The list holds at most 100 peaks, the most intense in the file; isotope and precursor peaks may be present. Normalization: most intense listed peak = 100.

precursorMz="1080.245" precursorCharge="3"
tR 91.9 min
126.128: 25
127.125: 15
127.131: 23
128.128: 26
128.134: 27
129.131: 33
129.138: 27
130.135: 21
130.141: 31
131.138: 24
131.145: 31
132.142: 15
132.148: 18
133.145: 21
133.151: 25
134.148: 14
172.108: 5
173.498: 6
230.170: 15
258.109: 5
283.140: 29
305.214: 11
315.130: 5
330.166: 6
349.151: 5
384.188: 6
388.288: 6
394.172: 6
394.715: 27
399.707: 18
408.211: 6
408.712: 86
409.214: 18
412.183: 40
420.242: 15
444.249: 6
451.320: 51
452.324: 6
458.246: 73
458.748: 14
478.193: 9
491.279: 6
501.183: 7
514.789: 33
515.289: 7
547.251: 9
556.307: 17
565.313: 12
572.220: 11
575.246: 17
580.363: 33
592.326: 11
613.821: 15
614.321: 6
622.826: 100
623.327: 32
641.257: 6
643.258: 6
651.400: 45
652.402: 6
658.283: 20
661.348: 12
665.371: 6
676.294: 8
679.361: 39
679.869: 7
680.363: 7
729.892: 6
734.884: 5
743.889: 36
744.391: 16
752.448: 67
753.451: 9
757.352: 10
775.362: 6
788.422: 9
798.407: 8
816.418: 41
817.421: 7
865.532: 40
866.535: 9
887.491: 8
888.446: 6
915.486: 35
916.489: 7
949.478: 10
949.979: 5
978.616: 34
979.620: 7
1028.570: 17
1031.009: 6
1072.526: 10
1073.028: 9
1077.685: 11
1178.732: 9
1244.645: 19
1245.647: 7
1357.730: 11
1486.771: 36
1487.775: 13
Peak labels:
451.320 → y1+ +K(+304.21)
580.363 → y2+ +E
651.400 → y3+ +A
752.448 → y4+ +T
865.532 → y5+ +L
978.616 → y6+ +L
1077.685 → y7+ +V
1178.732 → y8+ +T
420.242 → b1+ +(+304.21)-D
491.279 → b2+ +A
592.326 → b3+ +T
679.361 → b4+ +S
816.418 → b5+ +H
408.712 → b5++
915.486 → b6+ +V
458.246 → b6++
1028.570 → b7+ +L
514.789 → b7++
565.313 → b8++ +T
1244.645 → b9+ +D
622.826 → b9++
1357.730 → b10+ +L
1486.771 → b11+ +E
743.889 → b11++
949.478 → b15++
1031.009 → b16++ +Y
661.348 → b4-H2O+
798.407 → b5-H2O+
399.707 → b5-H2O++
556.307 → b8-H2O++
613.821 → b9-H2O++
734.884 → b11-H2O++
1072.526 → b17-H2O++
788.422 → a5+
887.491 → a6+
258.109 → int. QE
283.140 → int. PGQ
315.130 → int. GQE
330.166 → int. LTD
412.183 → int. EPGQ
478.193 → int. GQEY
575.246 → int. PGQEY
676.294 → int. PGQEYT
305.214 → intact tag
126.128 → tag reporter
127.125 → tag reporter
127.131 → tag reporter
128.128 → tag reporter
128.134 → tag reporter
129.131 → tag reporter
129.138 → tag reporter
130.135 → tag reporter
130.141 → tag reporter
131.138 → tag reporter
131.145 → tag reporter
132.142 → tag reporter
132.148 → tag reporter
133.145 → tag reporter
133.151 → tag reporter
134.148 → tag reporter
409.214 → b5++ iso1
452.324 → y1+ iso1
458.748 → b6++ iso1
515.289 → b7++ iso1
614.321 → b9-H2O++ iso1
623.327 → b9++ iso1
652.402 → y3+ iso1
680.363 → b4+ iso1
744.391 → b11++ iso1
753.451 → y4+ iso1
817.421 → b5+ iso1
866.535 → y5+ iso1
916.489 → b6+ iso1
949.979 → b15++ iso1
979.620 → y6+ iso1
1073.028 → b17-H2O++ iso1
1245.647 → b9+ iso1
1487.775 → b11+ iso1
First choice: (+304.21)-DATSHVLTDLEPGQEYTVLLTAEK(+304.21)
Confidence: confident, 99%
Modified residues: a TMTpro tag on the N-terminus and a TMTpro tag on K24
Theoretical neutral mass: 3237.7266 Da
Bond coverage: 20 of 23
Residues whose order the peaks leave open: P12-E15

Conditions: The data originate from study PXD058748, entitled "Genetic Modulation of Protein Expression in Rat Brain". The sample originates from Rattus norvegicus. Experimental condition: material: whole brain. Proteolytic enzyme: trypsin. The peptide ions were fragmented by HCD; the mass spectrometer was Orbitrap Fusion.